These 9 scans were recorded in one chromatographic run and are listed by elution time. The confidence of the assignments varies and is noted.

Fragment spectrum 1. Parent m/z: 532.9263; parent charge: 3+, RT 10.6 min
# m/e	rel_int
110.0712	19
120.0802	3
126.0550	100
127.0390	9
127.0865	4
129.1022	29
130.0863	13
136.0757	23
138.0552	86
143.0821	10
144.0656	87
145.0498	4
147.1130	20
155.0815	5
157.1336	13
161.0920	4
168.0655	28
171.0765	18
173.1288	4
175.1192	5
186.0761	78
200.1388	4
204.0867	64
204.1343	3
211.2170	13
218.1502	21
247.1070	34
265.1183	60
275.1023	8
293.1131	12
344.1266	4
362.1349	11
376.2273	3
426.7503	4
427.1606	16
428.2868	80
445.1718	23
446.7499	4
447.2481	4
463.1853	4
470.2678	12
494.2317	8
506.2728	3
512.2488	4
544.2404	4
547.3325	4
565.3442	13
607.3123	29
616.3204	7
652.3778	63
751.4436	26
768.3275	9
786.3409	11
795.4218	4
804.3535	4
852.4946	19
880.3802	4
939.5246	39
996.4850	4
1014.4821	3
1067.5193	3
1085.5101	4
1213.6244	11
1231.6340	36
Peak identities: immonium H 110.0712 | y1-H2O 129.1022 | y1-NH3 130.0863 | immonium Y 136.0757 | ox HexNAc fragment 138.0552 | ox HexNAc fragment 144.0656 | y1 147.1130 | ox HexNAc-2H2O 168.0655 | ox HexNAc-H2O 186.0761 | y2-H2O 200.1388 | ox HexNAc 204.0867 | y2 218.1502 | a2 265.1183 | b2-H2O 275.1023 | b2 293.1131 | b3-H2O 362.1349 | y7++ 376.2273 | y8++ 426.7503 | y4 428.2868 | b4-H2O 463.1853 | y9++ 470.2678 | y5 565.3442 | Y0++ 616.3204 | y6 652.3778 | y7 751.4436 | b7-H2O 786.3409 | b7 804.3535 | y8 852.4946 | y9 939.5246 | b9-H2O 996.4850 | b9 1014.4821 | b10-H2O 1067.5193 | Y0 1231.6340
Sequences that fit:
  EYSTVSHPIAK with O-linked sugar of composition HexNAc1Hex1 (+365.132 Da) (unlocalised) - fairly confident, 90%

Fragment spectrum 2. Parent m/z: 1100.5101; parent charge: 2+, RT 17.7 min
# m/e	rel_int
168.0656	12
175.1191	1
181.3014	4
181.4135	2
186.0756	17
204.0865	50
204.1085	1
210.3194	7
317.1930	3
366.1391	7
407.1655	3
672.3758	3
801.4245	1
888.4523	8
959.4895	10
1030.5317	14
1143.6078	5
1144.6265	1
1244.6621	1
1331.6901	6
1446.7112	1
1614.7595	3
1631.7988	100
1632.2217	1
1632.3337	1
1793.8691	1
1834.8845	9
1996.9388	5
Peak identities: ox HexNAc-2H2O 168.0656 | y1 175.1191 | ox HexNAc-H2O 186.0756 | ox HexNAc 204.0865 | y3 317.1930 | ox HexHexNAc 366.1391 | y6 672.3758 | y7 801.4245 | y8 888.4523 | y9 959.4895 | y10 1030.5317 | y11 1143.6078 | y12 1244.6621 | y13 1331.6901 | y14 1446.7112 | Y0 1631.7988 | Y1 1834.8845
Sequences that fit:
  GQDSTIAASEQQVAAR with O-linked sugar of composition HexNAc2Hex1 (+568.212 Da); the site is not settled - fairly confident, 90%

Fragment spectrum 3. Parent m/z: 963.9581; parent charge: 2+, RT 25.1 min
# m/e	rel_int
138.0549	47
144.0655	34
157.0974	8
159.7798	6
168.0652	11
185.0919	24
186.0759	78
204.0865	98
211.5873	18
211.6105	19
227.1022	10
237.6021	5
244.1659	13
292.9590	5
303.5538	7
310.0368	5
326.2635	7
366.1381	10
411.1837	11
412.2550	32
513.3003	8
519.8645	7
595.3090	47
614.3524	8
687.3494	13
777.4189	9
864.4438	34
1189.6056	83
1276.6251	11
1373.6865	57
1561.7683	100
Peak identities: ox HexNAc fragment 138.0549 | ox HexNAc fragment 144.0655 | SP-CO internal 157.0974 | ox HexNAc-2H2O 168.0652 | SP internal 185.0919 | ox HexNAc-H2O 186.0759 | ox HexNAc 204.0865 | PE internal 227.1022 | y2 244.1659 | ox HexHexNAc 366.1381 | PSPE internal 411.1837 | y4 412.2550 | y5 513.3003 | y11++ 595.3090 | y6 614.3524 | y13++ 687.3494 | y7 777.4189 | y8 864.4438 | y11 1189.6056 | y12 1276.6251 | y13 1373.6865 | Y0 1561.7683
Sequences that fit:
  TSPSPEVSYTTPAPK plus O-linked sugar of composition HexNAc1Hex1 (+365.132 Da), site not determined - fairly confident, 90%

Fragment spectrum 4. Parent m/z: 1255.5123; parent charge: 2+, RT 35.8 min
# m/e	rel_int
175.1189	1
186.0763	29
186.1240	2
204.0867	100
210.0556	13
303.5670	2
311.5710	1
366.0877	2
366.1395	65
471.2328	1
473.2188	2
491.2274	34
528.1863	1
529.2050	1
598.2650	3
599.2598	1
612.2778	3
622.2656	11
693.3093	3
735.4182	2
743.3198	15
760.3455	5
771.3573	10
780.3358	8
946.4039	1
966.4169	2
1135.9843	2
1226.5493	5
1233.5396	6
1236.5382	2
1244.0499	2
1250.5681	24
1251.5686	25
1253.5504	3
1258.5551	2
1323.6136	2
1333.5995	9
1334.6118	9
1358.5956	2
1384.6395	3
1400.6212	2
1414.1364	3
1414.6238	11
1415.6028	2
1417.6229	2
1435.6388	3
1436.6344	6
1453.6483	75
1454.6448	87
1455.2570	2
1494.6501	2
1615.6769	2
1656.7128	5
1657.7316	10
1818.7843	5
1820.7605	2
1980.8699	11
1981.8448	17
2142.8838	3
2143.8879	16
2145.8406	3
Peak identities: ox HexNAc-H2O 186.0763 | ox HexNAc 204.0867 | ox HexHexNAc 366.1395 | b4 471.2328 | y4-H2O 473.2188 | y4 491.2274 | ox Hex2HexNAc 528.1863 | b6-NH3 612.2778 | y5 622.2656 | y6 693.3093 | b7-NH3 743.3198 | b7 760.3455 | y7 780.3358 | y8 966.4169 | Y0 1250.5681 | Y0 isotope 1251.5686 | Y1 1453.6483 | Y1 isotope 1454.6448 | Y2 1656.7128 | Y3 1818.7843 | Y5 2142.8838 | Y5 isotope 2143.8879
Sequences that fit:
  LGN[+1257.4494]WSAMPSC[+57.0215]K with an M+2 precursor - fairly confident, 90%

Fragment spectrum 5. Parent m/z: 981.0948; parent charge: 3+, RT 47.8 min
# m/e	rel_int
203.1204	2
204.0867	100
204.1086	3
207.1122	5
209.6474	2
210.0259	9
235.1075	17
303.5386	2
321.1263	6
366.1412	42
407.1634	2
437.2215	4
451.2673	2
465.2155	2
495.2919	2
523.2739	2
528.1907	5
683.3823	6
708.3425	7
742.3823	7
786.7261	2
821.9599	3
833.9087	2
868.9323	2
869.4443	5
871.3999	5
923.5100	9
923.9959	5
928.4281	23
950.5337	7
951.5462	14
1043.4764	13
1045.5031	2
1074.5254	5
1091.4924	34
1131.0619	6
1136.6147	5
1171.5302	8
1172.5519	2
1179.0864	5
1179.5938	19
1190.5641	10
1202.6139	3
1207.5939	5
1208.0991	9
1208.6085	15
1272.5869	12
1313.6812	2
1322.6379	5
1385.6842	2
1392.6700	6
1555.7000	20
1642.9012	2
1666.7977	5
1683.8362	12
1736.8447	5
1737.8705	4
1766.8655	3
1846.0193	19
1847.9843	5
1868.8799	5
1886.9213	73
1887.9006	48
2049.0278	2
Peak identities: ox HexNAc 204.0867 | ox HexHexNAc 366.1412 | y3 451.2673 | b5-H2O 495.2919 | ox Hex2HexNAc 528.1907 | y5 742.3823 | y8 1043.4764 | Y2++ 1045.5031 | y9 1171.5302 | y10 1272.5869 | y11 1385.6842 | Y0 1683.8362 | Y1 1886.9213
Sequences that fit:
  LAN[+1257.4494]LTQGEDQYYLR - fairly confident, 90%

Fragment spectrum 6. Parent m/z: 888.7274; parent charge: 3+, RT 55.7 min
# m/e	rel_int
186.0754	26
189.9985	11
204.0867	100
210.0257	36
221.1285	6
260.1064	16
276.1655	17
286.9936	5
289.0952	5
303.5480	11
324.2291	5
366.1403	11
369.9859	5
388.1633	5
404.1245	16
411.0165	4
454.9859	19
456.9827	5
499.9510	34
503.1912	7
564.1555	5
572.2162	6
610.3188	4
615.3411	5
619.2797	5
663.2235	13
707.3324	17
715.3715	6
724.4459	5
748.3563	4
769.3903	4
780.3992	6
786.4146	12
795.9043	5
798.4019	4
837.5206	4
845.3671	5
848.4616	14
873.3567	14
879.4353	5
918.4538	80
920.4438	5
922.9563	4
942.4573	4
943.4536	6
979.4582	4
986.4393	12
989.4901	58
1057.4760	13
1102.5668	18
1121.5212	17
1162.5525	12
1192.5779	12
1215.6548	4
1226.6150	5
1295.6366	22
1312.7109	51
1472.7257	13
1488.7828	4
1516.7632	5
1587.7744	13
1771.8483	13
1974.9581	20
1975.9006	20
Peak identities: none
Sequences that fit: none found

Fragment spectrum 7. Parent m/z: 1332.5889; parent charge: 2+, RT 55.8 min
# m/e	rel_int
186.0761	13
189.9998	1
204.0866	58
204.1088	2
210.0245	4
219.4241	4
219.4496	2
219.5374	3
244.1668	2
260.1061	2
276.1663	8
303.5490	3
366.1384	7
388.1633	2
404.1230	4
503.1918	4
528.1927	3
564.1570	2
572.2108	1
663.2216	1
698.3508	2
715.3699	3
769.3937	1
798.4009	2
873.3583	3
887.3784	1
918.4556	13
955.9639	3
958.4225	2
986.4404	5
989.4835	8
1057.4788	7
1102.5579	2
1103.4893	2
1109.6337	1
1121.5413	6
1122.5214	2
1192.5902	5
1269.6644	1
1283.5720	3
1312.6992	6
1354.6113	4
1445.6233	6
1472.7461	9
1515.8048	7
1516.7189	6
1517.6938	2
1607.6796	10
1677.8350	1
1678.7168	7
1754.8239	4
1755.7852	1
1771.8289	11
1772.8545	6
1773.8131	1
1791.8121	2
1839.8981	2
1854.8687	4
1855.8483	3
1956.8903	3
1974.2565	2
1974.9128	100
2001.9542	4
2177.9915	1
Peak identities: ox HexNAc-H2O 186.0761 | ox HexNAc 204.0866 | b2 260.1061 | y2 276.1663 | ox HexHexNAc 366.1384 | b3 388.1633 | C[+57.0215]QD internal 404.1230 | b4 503.1918 | ox Hex2HexNAc 528.1927 | C[+57.0215]QDC[+57.0215] internal 564.1570 | b5 663.2216 | y6-NH3 698.3508 | y6 715.3699 | b7 873.3583 | b8 986.4404 | b9 1057.4788 | y10 1109.6337 | y11 1269.6644 | Y0 1771.8289 | Y1 1974.9128 | Y2 2177.9915
Sequences that fit:
  VC[+57.0215]QDC[+57.0215]PLLAPLN[+892.3172]DTR - fairly confident, 90%

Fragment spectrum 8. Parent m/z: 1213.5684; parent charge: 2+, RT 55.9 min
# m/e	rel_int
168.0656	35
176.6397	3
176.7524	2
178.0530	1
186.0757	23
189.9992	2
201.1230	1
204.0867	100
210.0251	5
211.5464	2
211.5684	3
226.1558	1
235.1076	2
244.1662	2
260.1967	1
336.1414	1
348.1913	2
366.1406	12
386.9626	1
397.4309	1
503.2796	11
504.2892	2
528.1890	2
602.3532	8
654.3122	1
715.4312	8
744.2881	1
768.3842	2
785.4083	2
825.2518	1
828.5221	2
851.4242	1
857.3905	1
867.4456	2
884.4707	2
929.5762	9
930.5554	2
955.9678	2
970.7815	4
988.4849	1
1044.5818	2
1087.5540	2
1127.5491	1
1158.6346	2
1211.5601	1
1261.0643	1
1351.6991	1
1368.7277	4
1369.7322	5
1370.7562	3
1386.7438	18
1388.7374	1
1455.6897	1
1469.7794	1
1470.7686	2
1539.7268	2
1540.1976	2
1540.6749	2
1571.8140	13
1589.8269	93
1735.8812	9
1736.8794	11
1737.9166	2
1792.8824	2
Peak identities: ox HexNAc-2H2O 168.0656 | ox HexNAc-H2O 186.0757 | a2 201.1230 | ox HexNAc 204.0867 | y2 260.1967 | ox HexHexNAc 366.1406 | y4 503.2796 | ox Hex2HexNAc 528.1890 | y5 602.3532 | b6-H2O 654.3122 | y6 715.4312 | b7-NH3 768.3842 | b7 785.4083 | y7 828.5221 | b8-NH3 867.4456 | b8 884.4707 | y8 929.5762 | y9 1044.5818 | b10 1127.5491 | y10 1158.6346 | Y0 1386.7438 | Y1 1589.8269 | Y1+Fuc 1735.8812 | Y1+Fuc isotope 1736.8794 | Y2 1792.8824
Sequences that fit:
  EVN[+1038.3751]DTLLVNELK with an M+1 precursor - fairly confident, 90%

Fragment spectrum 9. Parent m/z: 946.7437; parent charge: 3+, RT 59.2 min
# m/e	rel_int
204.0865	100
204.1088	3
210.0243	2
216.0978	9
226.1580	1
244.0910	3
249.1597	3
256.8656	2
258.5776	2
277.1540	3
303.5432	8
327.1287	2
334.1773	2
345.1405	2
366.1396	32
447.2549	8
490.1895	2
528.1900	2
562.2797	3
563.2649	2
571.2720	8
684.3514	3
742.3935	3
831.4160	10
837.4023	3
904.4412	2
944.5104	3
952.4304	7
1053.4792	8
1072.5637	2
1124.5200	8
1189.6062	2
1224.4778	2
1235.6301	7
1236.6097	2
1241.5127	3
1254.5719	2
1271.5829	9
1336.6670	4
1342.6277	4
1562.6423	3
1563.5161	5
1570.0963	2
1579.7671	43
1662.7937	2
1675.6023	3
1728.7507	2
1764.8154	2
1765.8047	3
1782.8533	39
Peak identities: ox HexNAc 204.0865 | a2 216.0978 | b2 244.0910 | b3-H2O 327.1287 | b3 345.1405 | ox HexHexNAc 366.1396 | b4-H2O 490.1895 | ox Hex2HexNAc 528.1900 | y5 571.2720 | y6 684.3514 | y7 831.4160 | y8 944.5104 | y9 1072.5637 | y10 1235.6301 | y11 1336.6670 | Y0 1579.7671 | Y1 1782.8533
Sequences that fit:
  N[+1257.4494]ETYQLFLSYSSK with an M+1 precursor - fairly confident, 90%

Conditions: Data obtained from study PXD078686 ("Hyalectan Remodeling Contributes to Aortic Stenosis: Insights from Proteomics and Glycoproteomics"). Species: Homo sapiens. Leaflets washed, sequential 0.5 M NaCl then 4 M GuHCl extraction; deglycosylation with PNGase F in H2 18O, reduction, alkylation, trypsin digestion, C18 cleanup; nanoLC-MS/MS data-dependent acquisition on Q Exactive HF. Recorded for this sample: material: aortic valve leaflet; extract: 4 M guanidine hydrochloride extract (core matrisome), deglycosylated. Digestion was done with trypsin. Note that the data were acquired on Q Exactive HF with HCD fragmentation.